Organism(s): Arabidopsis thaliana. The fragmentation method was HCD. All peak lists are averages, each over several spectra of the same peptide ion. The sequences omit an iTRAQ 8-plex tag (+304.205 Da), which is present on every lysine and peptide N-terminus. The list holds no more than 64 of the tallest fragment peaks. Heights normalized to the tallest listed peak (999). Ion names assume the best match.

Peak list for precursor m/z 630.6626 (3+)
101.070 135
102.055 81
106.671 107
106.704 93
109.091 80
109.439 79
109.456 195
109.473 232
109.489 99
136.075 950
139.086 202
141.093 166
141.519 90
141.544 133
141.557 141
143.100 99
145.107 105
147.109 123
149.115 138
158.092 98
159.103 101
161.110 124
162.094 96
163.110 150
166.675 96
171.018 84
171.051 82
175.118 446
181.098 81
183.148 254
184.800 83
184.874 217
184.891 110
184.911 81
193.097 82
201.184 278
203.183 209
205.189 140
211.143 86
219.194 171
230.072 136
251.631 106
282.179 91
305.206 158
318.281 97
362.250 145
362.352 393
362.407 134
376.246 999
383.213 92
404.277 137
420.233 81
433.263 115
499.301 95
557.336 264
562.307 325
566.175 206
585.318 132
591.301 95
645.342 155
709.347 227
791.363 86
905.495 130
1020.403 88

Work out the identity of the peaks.
immonium Q (101.07), immonium E (102.06), immonium Y (136.08), y1-NH3 (158.09), y1 (175.12), PLA internal (282.18), cleaved tag (305.21), b1 (376.25), b2 (433.26), y5 (557.34), b3 (562.31), y10++ (591.30), b4-CH4SO (645.34), b4 (709.35), y8 (905.50)

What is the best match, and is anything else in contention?
AGEM[+15.9949]LYGYQPLATR
Estimated probability: 99%

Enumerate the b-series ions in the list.
b1, b2, b3 and b4.

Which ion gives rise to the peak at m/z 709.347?
Assignment for m/z 709.347: b4, i.e. the first 4 residues (AGEM), charge 1+.